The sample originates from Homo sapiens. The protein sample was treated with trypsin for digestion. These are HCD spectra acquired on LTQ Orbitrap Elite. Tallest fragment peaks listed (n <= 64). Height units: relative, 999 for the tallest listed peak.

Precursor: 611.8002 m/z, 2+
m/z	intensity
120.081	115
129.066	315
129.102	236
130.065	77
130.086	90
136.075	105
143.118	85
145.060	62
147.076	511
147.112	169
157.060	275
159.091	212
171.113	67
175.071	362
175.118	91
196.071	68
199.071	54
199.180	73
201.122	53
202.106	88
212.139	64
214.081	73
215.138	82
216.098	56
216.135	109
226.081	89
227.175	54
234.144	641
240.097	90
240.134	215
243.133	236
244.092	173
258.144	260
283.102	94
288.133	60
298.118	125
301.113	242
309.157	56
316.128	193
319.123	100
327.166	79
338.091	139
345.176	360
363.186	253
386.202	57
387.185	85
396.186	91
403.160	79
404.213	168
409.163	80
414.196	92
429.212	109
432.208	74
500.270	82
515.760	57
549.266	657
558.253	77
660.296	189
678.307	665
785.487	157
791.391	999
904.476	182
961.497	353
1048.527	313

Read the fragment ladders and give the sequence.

The uncharged mass of the precursor at m/z 611.8002 (2+) is 1221.586 Da.

y ladder, starting at 19.018 for water plus a proton, read from the C-terminus:
y1 147.112: +128.094 = K
y2 234.144: +87.032 = S
y3 363.186: +129.042 = E
y4 549.266: +186.080 = W
y5 678.307: +129.041 = E
y6 791.391: +113.084 = L/I
y7 904.476: +113.085 = L/I
y8 961.497: +57.021 = G
y9 1048.527: +87.030 = S
Mass difference, last y ion to MH+: 174.07 = maybe S + S

b ladder (N-terminus first), start = proton (1.007):
b2 175.071: +174.064 = maybe S + S
b4 319.123: +144.052 = a gap consistent with G + S
b5 432.208: +113.085 = L/I

These steps get as far as (174.064 Da)SGLLEWESK, leaving the gaps open. Any L could be I.

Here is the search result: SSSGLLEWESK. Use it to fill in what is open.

SS accounts for the 174.064 gap (calc. 174.064).
Whole peptide: calculated 1221.588 Da, measured 1221.586.

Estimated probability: 99%
Interpreted peaks: y1+ at 147.112 | y2+ at 234.144 | y3+ at 363.186 | y4+ at 549.266 | y5+ at 678.307 | y6+ at 791.391 | y7+ at 904.476 | y8+ at 961.497 | y9+ at 1048.527 | b2+ at 175.071 | b4+ at 319.123 | b5+ at 432.208 | y1-H2O+ at 129.102 | y1-NH3+ at 130.086 | y2-H2O+ at 216.135 | y3-H2O+ at 345.176 | y5-H2O+ at 660.296 | y9-H2O++ at 515.760 | b2-H2O+ at 157.060 | b3-H2O+ at 244.092 | b4-H2O+ at 301.113 | b5-H2O+ at 414.196 | a2+ at 147.076 | a5+ at 404.213 | int(GL-CO) at 143.118 | int(SG) at 145.060 | int(GL) at 171.113 | int(LL-CO) at 199.180 | int(LE-CO) at 215.138 | int(LL) at 227.175 | int(SGL-H2O) at 240.134 | int(LE) at 243.133 | int(SGL) at 258.144 | int(EW-CO) at 288.133 | int(EW-H2O) at 298.118 | int(EW) at 316.128 | int(WES) at 403.160 | int(LEW) at 429.212 | int(LEWE) at 558.253 | imm. W at 159.091